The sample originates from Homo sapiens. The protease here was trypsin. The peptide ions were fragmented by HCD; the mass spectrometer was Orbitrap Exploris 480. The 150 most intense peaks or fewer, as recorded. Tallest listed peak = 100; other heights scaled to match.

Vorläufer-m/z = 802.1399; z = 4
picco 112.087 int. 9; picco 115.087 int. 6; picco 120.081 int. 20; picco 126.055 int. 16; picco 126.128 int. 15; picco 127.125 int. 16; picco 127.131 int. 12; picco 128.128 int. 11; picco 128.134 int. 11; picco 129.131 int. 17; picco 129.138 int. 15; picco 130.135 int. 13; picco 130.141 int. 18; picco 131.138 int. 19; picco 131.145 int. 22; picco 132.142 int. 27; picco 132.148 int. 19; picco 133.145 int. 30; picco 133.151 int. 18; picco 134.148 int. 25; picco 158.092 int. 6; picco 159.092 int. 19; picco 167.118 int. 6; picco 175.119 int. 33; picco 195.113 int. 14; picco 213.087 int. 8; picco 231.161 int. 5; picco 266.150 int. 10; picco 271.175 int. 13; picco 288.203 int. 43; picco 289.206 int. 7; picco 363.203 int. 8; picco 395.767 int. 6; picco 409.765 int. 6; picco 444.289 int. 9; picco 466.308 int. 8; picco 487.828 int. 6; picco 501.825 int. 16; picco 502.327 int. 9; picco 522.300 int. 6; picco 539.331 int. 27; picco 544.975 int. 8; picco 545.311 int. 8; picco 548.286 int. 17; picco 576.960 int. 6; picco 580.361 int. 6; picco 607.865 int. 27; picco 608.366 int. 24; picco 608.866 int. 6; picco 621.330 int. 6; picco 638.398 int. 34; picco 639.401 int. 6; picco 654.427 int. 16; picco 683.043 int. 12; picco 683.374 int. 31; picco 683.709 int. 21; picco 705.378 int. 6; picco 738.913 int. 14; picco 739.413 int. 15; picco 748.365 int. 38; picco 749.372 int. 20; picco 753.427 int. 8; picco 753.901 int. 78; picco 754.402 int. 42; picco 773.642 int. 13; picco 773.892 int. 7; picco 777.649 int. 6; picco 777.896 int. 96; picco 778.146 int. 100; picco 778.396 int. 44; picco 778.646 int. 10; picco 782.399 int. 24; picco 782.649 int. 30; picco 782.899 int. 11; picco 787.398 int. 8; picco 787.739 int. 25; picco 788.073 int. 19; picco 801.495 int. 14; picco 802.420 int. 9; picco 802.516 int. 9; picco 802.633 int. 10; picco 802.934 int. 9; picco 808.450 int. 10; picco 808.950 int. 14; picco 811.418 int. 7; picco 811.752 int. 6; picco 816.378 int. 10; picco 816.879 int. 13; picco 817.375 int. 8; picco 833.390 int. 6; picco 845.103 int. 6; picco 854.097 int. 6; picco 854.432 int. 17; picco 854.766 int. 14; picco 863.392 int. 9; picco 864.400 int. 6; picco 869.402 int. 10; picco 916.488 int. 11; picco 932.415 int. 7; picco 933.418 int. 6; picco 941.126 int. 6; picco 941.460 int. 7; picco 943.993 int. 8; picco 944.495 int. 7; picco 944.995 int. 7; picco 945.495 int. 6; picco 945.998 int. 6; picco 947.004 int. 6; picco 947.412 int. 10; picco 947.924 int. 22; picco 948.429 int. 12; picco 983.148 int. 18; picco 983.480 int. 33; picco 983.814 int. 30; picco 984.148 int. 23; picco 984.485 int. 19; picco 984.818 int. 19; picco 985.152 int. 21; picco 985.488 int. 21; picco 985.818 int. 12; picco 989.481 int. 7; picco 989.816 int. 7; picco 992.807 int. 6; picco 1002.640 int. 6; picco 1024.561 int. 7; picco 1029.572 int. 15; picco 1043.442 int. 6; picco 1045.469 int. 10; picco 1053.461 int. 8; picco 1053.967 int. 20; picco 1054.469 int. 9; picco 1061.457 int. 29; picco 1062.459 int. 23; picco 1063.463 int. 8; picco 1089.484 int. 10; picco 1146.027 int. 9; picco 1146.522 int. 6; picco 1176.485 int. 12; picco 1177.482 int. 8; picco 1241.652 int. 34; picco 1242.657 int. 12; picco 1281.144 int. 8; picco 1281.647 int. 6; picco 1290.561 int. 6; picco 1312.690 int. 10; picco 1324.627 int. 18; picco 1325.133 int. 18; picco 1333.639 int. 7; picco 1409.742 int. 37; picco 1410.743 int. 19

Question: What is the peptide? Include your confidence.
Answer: (tmtpro)-RPLFLAPDFDRWLDES(ph)DAEMELR
Match confidence: 99%

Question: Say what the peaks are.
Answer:
112.09 imm R-NH3
120.08 imm F
126.13 reporter
127.13 reporter
127.13 reporter
128.13 reporter
128.13 reporter
129.13 reporter
129.14 reporter
130.14 reporter
130.14 reporter
131.14 reporter
131.15 reporter
132.14 reporter
132.15 reporter
133.15 reporter
133.15 reporter
134.15 reporter
158.09 y1-NH3
159.09 imm W
175.12 y1
231.16 b1²⁺
271.18 y2-NH3
288.20 y2
289.21 y2 isotope
409.77 b4²⁺
466.31 b5²⁺
501.83 b6²⁺
502.33 b6²⁺ isotope
544.98 b11³⁺
545.31 b11³⁺ isotope
548.29 y4
607.87 b8²⁺
608.37 b8²⁺ isotope
608.87 b8²⁺ 2nd isotope
654.43 b3-NH3
683.04 b14³⁺
738.91 b10²⁺
739.41 b10²⁺ isotope
748.37 y6
749.37 y6 isotope
777.65 precursor-H3PO4⁴⁺
808.45 b11-NH3²⁺
808.95 b11-NH3²⁺ isotope
816.38 y13-H3PO4²⁺
816.88 y13-H3PO4²⁺ isotope
817.38 y13-H3PO4²⁺ 2nd isotope
863.39 y7
864.40 y7 isotope
932.42 y8-H3PO4
933.42 y8-H3PO4 isotope
1002.64 b6
1053.46 y17-H3PO4²⁺
1053.97 y17-H3PO4²⁺ isotope
1054.47 y17-H3PO4²⁺ 2nd isotope
1061.46 y9-H3PO4
1062.46 y9-H3PO4 isotope
1063.46 y9-H3PO4 2nd isotope
1176.49 y10-H3PO4
1177.48 y10-H3PO4 isotope

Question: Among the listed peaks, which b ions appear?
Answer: b1, b4, b5, b6, b8, b10, b11 and b14.

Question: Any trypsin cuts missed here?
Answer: 1 skipped, after R11.